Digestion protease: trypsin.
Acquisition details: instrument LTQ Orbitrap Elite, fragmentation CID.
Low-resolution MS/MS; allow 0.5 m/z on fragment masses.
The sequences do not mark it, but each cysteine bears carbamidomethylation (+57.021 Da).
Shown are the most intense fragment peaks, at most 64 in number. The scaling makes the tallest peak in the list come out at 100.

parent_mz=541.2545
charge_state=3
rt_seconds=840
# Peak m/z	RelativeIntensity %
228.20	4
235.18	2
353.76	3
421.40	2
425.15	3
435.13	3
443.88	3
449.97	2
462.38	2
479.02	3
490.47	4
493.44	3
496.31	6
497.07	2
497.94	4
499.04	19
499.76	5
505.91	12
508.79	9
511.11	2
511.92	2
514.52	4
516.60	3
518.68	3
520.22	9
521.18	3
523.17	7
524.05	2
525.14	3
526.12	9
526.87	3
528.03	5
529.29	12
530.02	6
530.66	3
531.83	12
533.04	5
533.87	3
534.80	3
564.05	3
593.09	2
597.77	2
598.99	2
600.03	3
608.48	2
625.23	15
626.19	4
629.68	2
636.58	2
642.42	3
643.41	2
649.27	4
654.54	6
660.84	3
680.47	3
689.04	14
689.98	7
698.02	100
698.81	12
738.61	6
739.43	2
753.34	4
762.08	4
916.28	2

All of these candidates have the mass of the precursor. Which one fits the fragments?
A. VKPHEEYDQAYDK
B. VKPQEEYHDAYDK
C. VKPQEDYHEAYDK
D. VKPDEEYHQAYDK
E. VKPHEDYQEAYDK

It's E: VKPHEDYQEAYDK. b and y ions matched in the spectrum: 14 for A, 12 for B, 13 for C, 13 for D and 18 for E.

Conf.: confident, 99%
Annotation: 228.20: b_2, 425.15: y_3, 462.38: b_4, 496.31: y_4, 499.04: b_8 2+, 625.23: y_5, 626.19: y_5 iso1, 689.04: y_11-H2O 2+, 698.02: y_11 2+, 753.34: y_6, 916.28: y_7